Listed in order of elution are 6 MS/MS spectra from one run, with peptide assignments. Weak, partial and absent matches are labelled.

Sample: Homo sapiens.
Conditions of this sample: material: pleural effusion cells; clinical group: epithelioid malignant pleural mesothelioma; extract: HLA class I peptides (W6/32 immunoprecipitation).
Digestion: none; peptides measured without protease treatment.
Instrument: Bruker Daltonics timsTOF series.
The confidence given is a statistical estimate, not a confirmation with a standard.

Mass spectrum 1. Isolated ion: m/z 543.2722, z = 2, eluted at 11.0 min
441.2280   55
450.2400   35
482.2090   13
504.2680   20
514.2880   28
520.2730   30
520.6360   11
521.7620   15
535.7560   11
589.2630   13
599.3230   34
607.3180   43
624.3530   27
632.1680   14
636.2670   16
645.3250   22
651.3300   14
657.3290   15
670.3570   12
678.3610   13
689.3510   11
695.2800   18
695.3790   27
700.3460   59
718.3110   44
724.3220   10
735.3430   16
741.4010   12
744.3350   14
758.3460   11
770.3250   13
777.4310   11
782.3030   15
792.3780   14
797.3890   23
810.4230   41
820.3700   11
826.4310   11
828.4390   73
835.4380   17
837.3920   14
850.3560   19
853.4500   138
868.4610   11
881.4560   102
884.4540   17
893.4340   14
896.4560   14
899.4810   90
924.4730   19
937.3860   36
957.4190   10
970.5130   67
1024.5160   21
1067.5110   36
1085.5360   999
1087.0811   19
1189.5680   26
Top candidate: DAAKRGPGGAW
Confidence in the match: secure, 98%
PTMs: none; Elemental formula: C47H72N16O14
Ion assignments: b10 2+ (441.2280), y9 2+ (450.2400), b6 (599.3230), b7-H2O (678.3610), y7 (700.3460), b9 (810.4230), y8 (828.4390), a10 (853.4500), b10 (881.4560), y9 (899.4810), y10 (970.5130), precursor (1085.5360)

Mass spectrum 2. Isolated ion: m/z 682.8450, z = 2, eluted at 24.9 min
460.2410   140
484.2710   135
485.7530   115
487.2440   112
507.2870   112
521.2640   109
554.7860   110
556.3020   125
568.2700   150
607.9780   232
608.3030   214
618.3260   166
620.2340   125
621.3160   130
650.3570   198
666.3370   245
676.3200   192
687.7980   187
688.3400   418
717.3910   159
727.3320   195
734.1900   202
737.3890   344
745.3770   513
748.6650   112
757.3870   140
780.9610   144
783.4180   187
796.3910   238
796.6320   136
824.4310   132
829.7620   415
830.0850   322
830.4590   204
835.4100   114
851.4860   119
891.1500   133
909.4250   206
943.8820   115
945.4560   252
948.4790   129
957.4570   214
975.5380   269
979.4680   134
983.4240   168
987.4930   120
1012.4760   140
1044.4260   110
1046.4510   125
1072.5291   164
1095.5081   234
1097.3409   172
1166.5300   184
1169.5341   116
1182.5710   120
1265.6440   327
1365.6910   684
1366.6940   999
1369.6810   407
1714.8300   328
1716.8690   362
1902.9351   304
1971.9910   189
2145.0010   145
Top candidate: no confident match

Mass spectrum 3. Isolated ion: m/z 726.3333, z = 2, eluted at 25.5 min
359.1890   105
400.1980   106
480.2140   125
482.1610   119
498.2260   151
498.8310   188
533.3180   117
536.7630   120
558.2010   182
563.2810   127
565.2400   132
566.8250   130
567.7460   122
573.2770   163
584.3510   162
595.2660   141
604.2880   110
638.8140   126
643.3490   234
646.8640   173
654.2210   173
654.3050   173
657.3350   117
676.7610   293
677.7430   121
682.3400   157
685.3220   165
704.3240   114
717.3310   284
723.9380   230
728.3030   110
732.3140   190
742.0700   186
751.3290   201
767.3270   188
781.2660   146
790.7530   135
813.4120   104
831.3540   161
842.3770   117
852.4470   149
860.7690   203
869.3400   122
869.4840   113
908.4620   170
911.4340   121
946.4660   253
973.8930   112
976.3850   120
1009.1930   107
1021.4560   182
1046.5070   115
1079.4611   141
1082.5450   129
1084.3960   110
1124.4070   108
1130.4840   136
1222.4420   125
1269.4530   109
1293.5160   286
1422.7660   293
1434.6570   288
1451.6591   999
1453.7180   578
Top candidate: unassigned

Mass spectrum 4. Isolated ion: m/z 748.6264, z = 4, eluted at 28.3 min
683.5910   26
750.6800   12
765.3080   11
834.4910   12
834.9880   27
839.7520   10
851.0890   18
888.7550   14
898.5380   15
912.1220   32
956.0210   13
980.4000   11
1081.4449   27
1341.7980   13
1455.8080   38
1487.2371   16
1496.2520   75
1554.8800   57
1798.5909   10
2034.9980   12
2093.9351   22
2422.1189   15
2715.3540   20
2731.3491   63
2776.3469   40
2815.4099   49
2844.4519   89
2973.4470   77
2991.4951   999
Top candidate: no reliable match

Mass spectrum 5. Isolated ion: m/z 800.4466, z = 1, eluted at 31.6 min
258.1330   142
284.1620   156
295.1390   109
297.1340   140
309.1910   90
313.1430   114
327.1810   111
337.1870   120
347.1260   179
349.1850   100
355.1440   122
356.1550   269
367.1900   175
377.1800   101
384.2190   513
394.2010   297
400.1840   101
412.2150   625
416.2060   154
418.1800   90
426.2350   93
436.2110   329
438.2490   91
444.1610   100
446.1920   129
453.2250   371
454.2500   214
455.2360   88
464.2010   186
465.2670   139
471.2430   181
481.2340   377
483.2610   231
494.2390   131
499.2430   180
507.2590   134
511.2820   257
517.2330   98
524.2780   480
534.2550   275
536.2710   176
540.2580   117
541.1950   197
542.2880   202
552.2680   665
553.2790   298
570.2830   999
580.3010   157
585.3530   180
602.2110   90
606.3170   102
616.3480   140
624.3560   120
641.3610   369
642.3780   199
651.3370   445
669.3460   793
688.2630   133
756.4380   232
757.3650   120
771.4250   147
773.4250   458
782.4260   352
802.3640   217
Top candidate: SAGPVSAVL
Confidence in the match: secure, 98%
PTMs: none; Elemental formula: C35H61N9O12; Organism: Homo sapiens
Ion assignments: int(PVS) (284.1620), b4-H2O (295.1390), b4 (313.1430), a5 (384.2190), b5-H2O (394.2010), b5 (412.2150), a6 (471.2430), b6-H2O (481.2340), b6 (499.2430), a7 (542.2880), b7-H2O (552.2680), b7-H2O iso1 (553.2790), b7 (570.2830), y6 (585.3530), y7-H2O (624.3560), a8 (641.3610), y7 (642.3780), b8-H2O (651.3370), b8 (669.3460), precursor-H2O (782.4260)

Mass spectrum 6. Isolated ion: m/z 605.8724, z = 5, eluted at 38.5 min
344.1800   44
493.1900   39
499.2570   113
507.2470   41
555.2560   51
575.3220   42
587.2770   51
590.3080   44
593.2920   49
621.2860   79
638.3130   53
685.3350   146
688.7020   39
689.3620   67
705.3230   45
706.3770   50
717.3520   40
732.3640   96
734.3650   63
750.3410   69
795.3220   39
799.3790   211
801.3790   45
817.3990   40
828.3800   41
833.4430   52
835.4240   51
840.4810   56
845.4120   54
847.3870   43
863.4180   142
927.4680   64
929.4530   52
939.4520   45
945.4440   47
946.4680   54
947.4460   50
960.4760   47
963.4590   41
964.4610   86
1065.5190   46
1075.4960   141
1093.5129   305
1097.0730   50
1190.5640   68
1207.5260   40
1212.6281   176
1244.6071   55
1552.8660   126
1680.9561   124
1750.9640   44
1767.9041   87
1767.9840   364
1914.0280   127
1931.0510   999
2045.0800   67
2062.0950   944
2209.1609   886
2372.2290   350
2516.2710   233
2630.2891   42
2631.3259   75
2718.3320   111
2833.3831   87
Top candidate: unidentified